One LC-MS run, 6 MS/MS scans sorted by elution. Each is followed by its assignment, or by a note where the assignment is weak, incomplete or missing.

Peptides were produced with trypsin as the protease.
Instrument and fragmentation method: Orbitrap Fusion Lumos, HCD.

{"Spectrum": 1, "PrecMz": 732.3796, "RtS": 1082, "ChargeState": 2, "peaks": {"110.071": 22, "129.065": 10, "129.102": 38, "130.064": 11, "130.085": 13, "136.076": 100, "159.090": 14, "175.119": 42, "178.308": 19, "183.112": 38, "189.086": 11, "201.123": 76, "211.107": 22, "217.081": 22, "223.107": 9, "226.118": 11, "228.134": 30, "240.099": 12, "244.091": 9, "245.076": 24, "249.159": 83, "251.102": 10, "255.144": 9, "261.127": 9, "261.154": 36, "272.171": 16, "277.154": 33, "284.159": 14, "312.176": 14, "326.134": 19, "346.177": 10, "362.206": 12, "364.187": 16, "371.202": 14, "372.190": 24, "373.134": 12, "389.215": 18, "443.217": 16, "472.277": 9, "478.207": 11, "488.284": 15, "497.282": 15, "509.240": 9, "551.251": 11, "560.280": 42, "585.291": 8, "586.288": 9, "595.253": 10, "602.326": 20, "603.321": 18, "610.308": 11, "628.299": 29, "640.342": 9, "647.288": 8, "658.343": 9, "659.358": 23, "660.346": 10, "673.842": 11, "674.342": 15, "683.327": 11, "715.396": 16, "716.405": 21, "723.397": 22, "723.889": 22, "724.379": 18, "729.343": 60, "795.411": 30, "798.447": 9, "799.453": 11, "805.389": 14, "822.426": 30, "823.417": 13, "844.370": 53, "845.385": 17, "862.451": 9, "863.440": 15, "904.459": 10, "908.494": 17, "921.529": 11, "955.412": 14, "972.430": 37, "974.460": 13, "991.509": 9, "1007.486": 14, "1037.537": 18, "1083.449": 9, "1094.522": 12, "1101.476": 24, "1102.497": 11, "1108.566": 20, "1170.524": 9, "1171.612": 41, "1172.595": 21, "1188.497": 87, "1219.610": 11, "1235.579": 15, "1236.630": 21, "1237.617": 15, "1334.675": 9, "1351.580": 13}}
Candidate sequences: {"VQQAELHTGS[Formyl]LPR": "possible, 55%", "VQQAELHT[Formyl]GSLPR": "unlikely, 35%"}
Localization is not certain.
Precursor neutral mass: 1462.745 Da
Matched peaks for the first candidate:
* 175.119 = y1+
* 795.411 = y7+
* 228.134 = b2+
* 211.107 = b2-NH3+
* 110.071 = imm(H)
* 1236.630 = y11+
* 1108.566 = y10+
* 1037.537 = y9+
* 908.494 = y8+
* 272.171 = y2+
* 674.342 = y12-H2O++ M+1
* 1219.610 = y11-NH3+
* 610.308 = y11-NH3++
* 673.842 = y12-H2O++
* 640.342 = y6-H2O+
* 255.144 = y2-NH3+

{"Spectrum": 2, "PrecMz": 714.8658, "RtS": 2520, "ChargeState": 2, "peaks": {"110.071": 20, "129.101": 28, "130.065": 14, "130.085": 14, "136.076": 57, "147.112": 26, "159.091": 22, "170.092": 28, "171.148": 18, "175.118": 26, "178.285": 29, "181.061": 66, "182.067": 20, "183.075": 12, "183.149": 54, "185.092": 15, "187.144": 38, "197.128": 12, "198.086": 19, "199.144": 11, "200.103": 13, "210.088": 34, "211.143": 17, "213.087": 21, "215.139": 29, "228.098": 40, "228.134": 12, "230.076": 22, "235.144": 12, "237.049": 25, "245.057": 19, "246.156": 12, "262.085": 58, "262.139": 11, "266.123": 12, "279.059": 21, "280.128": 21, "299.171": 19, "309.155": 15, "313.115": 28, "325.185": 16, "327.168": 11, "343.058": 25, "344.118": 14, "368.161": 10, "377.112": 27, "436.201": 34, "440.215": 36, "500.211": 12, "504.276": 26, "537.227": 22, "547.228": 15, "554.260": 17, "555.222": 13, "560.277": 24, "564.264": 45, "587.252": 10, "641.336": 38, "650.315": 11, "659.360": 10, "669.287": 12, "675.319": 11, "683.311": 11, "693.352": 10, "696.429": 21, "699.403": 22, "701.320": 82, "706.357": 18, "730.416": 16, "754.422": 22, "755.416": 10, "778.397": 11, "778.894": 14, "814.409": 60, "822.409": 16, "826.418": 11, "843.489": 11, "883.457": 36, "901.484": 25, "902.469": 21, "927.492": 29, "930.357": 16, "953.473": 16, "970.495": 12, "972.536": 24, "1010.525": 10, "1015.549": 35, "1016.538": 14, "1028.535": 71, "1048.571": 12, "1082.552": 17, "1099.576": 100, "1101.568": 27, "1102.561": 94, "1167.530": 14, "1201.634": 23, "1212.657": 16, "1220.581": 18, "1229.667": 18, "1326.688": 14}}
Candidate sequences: {"[Delta:H(2)C(2)]-NSVSNFLHSLER": "likely, 65%"}
Precursor neutral mass: 1427.717 Da
Matched peaks:
* 1102.561 = y9+
* 228.098 = b2+
* 641.336 = y5+
* 210.088 = b2-H2O+
* 175.118 = y1+
* 504.276 = y4+
* 901.484 = y7+
* 1201.634 = y10+
* 754.422 = y6+
* 110.071 = imm(H)
* 299.171 = a3+
* 706.357 = parent-NH3++
* 309.155 = b3-H2O+
* 200.103 = a2+
* 327.168 = b3+
* 675.319 = b6+

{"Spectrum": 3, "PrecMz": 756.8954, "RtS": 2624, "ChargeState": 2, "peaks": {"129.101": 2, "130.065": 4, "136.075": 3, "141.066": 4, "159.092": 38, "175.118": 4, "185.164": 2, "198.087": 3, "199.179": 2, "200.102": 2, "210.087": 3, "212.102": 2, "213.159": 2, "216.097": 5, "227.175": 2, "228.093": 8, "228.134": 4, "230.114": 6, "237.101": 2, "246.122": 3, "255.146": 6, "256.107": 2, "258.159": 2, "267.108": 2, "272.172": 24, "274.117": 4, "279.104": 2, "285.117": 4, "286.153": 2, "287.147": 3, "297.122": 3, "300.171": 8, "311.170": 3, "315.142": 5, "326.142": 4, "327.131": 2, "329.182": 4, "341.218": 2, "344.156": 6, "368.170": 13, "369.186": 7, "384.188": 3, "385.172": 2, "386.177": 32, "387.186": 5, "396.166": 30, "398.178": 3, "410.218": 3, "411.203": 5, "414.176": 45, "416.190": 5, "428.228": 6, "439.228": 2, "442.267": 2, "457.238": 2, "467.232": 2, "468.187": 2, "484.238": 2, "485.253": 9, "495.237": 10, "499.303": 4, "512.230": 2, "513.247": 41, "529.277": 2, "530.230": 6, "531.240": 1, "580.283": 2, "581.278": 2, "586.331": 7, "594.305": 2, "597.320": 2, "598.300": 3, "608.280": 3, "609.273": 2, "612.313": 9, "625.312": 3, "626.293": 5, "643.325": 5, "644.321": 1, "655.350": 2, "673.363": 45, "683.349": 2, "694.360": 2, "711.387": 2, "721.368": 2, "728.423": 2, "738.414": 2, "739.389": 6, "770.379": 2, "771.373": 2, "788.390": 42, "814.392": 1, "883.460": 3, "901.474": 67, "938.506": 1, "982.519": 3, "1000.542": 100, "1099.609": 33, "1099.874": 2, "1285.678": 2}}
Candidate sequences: {"[Delta:H(2)C(2)]-GGSWVVIDSSINPR": "probable, 85%"}
Precursor neutral mass: 1511.776 Da | Order taken from the database: G1-G2, I11-N12
Matched peaks:
* 1000.542 = y9+
* 901.474 = y8+
* 414.176 = b4+
* 673.363 = y6+
* 788.390 = y7+
* 513.247 = b5+
* 159.092 = imm(W)
* 1099.609 = y10+
* 396.166 = b4-H2O+
* 272.172 = y2+
* 495.237 = b5-H2O+
* 612.313 = b6+
* 485.253 = a5+
* 369.186 = y3-NH3+
* 586.331 = y5+
* 255.146 = y2-NH3+
* 499.303 = y4+
* 274.117 = int SW
* 141.066 = b2+
* 228.134 = int IN
* 175.118 = y1+
* 210.087 = b3-H2O+
* 246.122 = int SW-CO
* 883.460 = y8-H2O+
* 594.305 = b6-H2O+
* 256.107 = int SW-H2O
* 200.102 = a3+
* 258.159 = int WV-CO
* 1285.678 = y11+
* 185.164 = int VI-CO
* 286.153 = int WV
* 212.102 = int NP
* 770.379 = y7-H2O+
* 213.159 = int VI
* 655.350 = y6-H2O+

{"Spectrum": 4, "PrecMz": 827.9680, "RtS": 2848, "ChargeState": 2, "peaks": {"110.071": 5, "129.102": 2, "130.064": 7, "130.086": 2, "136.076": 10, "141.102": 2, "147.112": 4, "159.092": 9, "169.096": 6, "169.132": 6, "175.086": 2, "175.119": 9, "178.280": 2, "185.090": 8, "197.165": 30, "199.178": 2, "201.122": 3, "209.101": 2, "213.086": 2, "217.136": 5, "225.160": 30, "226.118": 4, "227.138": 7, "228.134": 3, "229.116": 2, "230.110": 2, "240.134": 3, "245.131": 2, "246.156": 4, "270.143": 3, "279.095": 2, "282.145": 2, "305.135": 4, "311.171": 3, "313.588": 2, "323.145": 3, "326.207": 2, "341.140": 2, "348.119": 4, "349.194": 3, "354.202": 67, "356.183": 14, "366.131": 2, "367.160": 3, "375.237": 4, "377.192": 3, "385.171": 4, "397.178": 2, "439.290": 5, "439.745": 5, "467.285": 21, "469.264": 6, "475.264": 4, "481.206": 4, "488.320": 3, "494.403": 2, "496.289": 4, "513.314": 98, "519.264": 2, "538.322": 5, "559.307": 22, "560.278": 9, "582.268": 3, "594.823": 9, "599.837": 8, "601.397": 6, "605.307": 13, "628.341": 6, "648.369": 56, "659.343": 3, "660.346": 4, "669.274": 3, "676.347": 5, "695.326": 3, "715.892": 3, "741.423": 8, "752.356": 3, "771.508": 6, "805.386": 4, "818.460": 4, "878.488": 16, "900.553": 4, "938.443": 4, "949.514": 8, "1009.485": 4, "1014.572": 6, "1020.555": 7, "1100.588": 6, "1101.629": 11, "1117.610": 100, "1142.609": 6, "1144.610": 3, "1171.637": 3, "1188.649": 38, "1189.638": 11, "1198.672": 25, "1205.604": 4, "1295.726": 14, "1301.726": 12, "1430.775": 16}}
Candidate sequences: {"[Delta:H(2)C(2)]-VVEIAPAAHLDPQLR": "probable, 85%"}
Precursor neutral mass: 1653.921 Da | Order taken from the database: V1-V2, P12-L14
Matched peaks:
* 1117.610 = y10+
* 513.314 = y4+
* 354.202 = b3+
* 1188.649 = y11+
* 197.165 = a2+
* 225.160 = b2+
* 559.307 = y10++
* 467.285 = b4+
* 878.488 = y7+
* 1430.775 = y13+
* 605.307 = int PAAHLD
* 1301.726 = y12+
* 175.119 = y1+
* 594.823 = y11++
* 741.423 = y6+
* 949.514 = y8+
* 185.090 = int DP-CO
* 1020.555 = y9+
* 1100.588 = y10-NH3+
* 1142.609 = b11+
* 169.096 = int AP
* 628.341 = y5+
* 110.071 = imm(H)
* 439.290 = a4+
* 439.745 = y7++
* 538.322 = b5+
* 475.264 = y8++
* 496.289 = y4-NH3+
* 226.118 = int PQ
* 311.171 = int APAA
* 240.134 = int APA
* 201.122 = int VE-CO
* 715.892 = y13++
* 377.192 = int PAAH
* 213.086 = int DP
* 209.101 = int AH
* 141.102 = int AP-CO
* 229.116 = int VE
* 326.207 = a3+

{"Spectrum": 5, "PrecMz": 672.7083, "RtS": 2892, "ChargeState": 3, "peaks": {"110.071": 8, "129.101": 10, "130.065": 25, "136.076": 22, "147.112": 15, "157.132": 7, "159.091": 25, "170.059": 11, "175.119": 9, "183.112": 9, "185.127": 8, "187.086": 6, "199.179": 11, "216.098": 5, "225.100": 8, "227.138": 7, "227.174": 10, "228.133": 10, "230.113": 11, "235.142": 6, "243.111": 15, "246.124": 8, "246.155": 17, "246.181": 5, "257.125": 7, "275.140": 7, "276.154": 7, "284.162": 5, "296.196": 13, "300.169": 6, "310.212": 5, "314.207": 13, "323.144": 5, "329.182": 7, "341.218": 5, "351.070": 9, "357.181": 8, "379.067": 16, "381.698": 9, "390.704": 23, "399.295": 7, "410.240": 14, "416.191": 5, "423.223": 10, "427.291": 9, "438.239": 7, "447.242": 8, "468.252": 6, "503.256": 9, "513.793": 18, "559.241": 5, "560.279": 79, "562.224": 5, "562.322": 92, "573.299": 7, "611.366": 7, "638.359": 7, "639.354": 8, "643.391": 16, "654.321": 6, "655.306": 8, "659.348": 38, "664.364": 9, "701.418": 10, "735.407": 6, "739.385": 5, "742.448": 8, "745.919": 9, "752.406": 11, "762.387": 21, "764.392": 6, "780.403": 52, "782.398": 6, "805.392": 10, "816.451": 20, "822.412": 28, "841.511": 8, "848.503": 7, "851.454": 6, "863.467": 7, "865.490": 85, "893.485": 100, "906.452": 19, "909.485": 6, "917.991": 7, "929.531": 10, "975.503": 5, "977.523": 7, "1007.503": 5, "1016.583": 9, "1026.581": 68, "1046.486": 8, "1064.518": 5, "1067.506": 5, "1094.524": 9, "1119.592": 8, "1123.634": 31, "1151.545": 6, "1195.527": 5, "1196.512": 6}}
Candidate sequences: {"[Delta:H(2)C(2)]-VEGRPGASLPPLDLQALEK": "likely, 80%"}
Precursor neutral mass: 2015.103 Da
Matched peaks:
* 893.485 = b9+
* 562.322 = y10++
* 865.490 = a9+
* 1026.581 = y9+
* 780.403 = b8+
* 1123.634 = y10+
* 390.704 = b8++
* 762.387 = b8-H2O+
* 816.451 = y7+
* 513.793 = y9++
* 147.112 = y1+
* 752.406 = a8+
* 423.223 = int PPLD
* 129.101 = y1-H2O+
* 929.531 = y8+
* 701.418 = y6+
* 381.698 = b8-H2O++
* 664.364 = int PPLDLQ
* 447.242 = b9++
* 329.182 = int GASL
* 227.138 = a2+
* 276.154 = y2+
* 438.239 = b9-H2O++
* 468.252 = b4+
* 216.098 = int GAS
* 284.162 = a3+

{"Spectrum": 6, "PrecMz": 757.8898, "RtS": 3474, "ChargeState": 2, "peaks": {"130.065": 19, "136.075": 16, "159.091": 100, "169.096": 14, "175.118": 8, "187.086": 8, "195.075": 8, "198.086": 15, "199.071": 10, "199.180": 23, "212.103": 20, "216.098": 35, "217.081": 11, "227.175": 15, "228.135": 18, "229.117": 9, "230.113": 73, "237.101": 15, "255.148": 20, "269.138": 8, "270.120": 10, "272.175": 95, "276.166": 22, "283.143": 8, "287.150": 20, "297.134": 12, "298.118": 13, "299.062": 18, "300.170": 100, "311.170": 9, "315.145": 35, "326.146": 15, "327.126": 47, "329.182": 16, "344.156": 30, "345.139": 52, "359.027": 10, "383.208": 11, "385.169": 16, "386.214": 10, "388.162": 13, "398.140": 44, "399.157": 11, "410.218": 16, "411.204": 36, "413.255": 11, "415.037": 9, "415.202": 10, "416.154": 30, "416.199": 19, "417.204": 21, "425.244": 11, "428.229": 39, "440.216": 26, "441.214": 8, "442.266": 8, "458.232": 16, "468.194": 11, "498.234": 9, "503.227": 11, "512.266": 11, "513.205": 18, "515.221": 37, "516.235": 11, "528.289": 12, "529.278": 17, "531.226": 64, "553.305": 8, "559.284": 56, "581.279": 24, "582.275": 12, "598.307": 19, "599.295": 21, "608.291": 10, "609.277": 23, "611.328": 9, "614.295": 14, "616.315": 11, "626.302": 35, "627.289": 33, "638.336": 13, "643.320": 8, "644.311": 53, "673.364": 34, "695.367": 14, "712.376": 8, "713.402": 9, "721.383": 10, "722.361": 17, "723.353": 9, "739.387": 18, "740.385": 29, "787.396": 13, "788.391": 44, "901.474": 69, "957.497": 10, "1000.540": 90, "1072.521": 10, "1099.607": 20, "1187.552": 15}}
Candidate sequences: {"[Formyl]-GGSWVVIDSSINPR": "likely, 70%", "GGS[Formyl]WVVIDSSINPR": "unlikely, 15%"}
Localization is not certain.
Precursor neutral mass: 1513.765 Da
Matched peaks for the first candidate:
* 159.091 = imm(W)
* 272.175 = y2+
* 1000.540 = y9+
* 901.474 = y8+
* 788.391 = y7+
* 398.140 = b4-H2O+
* 515.221 = b5+
* 673.364 = y6+
* 416.154 = b4+
* 255.148 = y2-NH3+
* 1099.607 = y10+
* 614.295 = b6+
* 388.162 = a4+
* 386.214 = y3+
* 175.118 = y1+